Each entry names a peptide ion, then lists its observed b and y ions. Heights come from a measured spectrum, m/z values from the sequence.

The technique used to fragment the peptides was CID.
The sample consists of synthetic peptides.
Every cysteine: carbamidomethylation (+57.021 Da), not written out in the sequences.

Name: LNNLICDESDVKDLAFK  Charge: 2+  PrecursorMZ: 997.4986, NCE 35
#1 294.181 , 6 y2
#2 342.177 , 18 b3
#3 365.218 , 10 y3
#4 455.261 , 22 b4
#5 468.263 , 1 y8^2+
#6 478.302 , 24 y4
#7 568.345 , 17 b5
#8 576.301 , 5 y10^2+
#9 593.329 , 22 y5
#10 701.338 , 2 b12^2+
#11 713.830 , 5 y12^2+
#12 721.424 , 23 y6
#13 728.376 , 5 b6
#14 758.851 , 2 b13^2+
#15 770.372 , 8 y13^2+
#16 815.393 , 1 b14^2+
#17 820.493 , 44 y7
#18 826.914 , 15 y14^2+
#19 843.403 , 12 b7
#20 850.912 , 3 b15^2+
#21 883.935 , 39 y15^2+
#22 924.446 , 4 b16^2+
#23 935.520 , 13 y8
#24 940.957 , 14 y16^2+
#25 972.445 , 9 b8
#26 1022.552 , 23 y9
#27 1059.478 , 1 b9
#28 1151.594 , 45 y10
#29 1174.505 , 13 b10
#30 1266.621 , 31 y11
#31 1273.573 , 11 b11
#32 1401.668 , 3 b12
#33 1426.652 , 100 y12
#34 1516.695 , 20 b13
#35 1539.736 , 45 y13
#36 1629.779 , 10 b14
#37 1652.820 , 4 y14
#38 1700.816 , 14 b15
#39 1766.863 , 1 y15
#40 1847.884 , 3 b16

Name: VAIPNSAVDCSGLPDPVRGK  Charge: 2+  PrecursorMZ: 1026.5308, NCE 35
#1 360.235 , 1 y3
#2 381.250 , 1 b4
#3 459.304 , 1 y4
#4 495.293 , 1 b5
#5 513.291 , 1 y10^2+
#6 556.357 , 56 y5
#7 582.325 , 1 b6
#8 593.306 , 1 y11^2+
#9 653.362 , 2 b7
#10 671.383 , 2 y6
#11 700.354 , 1 y13^2+
#12 752.430 , 3 b8
#13 768.436 , 20 y7
#14 779.388 , 3 y15^2+
#15 836.410 , 2 y16^2+
#16 867.457 , 9 b9
#17 881.520 , 4 y8
#18 884.936 , 100 y17^2+
#19 924.967 , 1 b18^2+
#20 938.542 , 4 y9
#21 941.478 , 16 y18^2+
#22 976.997 , 2 y19^2+
#23 1114.520 , 2 b11
#24 1171.541 , 2 b12
#25 1185.604 , 22 y11
#26 1284.625 , 8 b13
#27 1300.631 , 11 y12
#28 1381.678 , 1 b14
#29 1399.700 , 5 y13
#30 1470.737 , 4 y14
#31 1496.705 , 11 b15
#32 1557.769 , 2 y15
#33 1593.758 , 1 b16
#34 1671.812 , 1 y16
#35 1692.826 , 1 b17
#36 1768.865 , 6 y17
#37 1848.927 , 1 b18

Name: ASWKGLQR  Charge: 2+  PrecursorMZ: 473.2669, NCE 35
#1 159.076 , 42 b2
#2 175.119 , 55 y1
#3 237.129 , 1 b4^2+
#4 237.145 , 1 y4^2+
#5 301.193 , 12 y5^2+
#6 303.178 , 15 y2
#7 345.156 , 7 b3
#8 386.211 , 12 b7^2+
#9 394.232 , 100 y6^2+
#10 416.262 , 17 y3
#11 437.748 , 86 y7^2+
#12 530.272 , 4 b5
#13 601.378 , 90 y5
#14 643.356 , 12 b6
#15 771.415 , 66 b7
#16 787.457 , 22 y6
#17 874.489 , 1 y7

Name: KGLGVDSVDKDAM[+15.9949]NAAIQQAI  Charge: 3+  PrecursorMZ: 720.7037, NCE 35
#1 203.139 , 1 y2
#2 228.152 , 1 b5^2+
#3 299.208 , 1 b3
#4 329.182 , 1 b7^2+
#5 331.198 , 4 y3
#6 356.229 , 1 b4
#7 436.230 , 1 b9^2+
#8 455.298 , 1 b5
#9 459.256 , 10 y4
#10 500.277 , 1 b10^2+
#11 557.791 , 1 b11^2+
#12 570.325 , 1 b6
#13 572.340 , 4 y5
#14 593.309 , 1 b12^2+
#15 643.377 , 3 y6
#16 645.330 , 1 y12^2+
#17 657.357 , 2 b7
#18 666.827 , 3 b13^2+
#19 702.843 , 3 y13^2+
#20 723.848 , 1 b14^2+
#21 752.377 , 1 y14^2+
#22 756.425 , 1 b8
#23 759.367 , 11 b15^2+
#24 794.885 , 31 b16^2+
#25 795.893 , 9 y15^2+
#26 828.457 , 6 y8
#27 851.427 , 100 b17^2+
#28 853.407 , 1 y16^2+
#29 871.452 , 1 b9
#30 902.941 , 1 y17^2+
#31 915.457 , 42 b18^2+
#32 931.452 , 1 y18^2+
#33 975.493 , 1 y9
#34 979.486 , 34 b19^2+
#35 999.547 , 1 b10
#36 1015.005 , 18 b20^2+
#37 1046.530 , 1 y10
#38 1114.574 , 1 b11
#39 1161.557 , 1 y11
#40 1185.611 , 1 b12
#41 1289.652 , 1 y12
#42 1332.646 , 1 b13
#43 1404.679 , 1 y13
#44 1446.689 , 1 b14
#45 1588.764 , 1 b16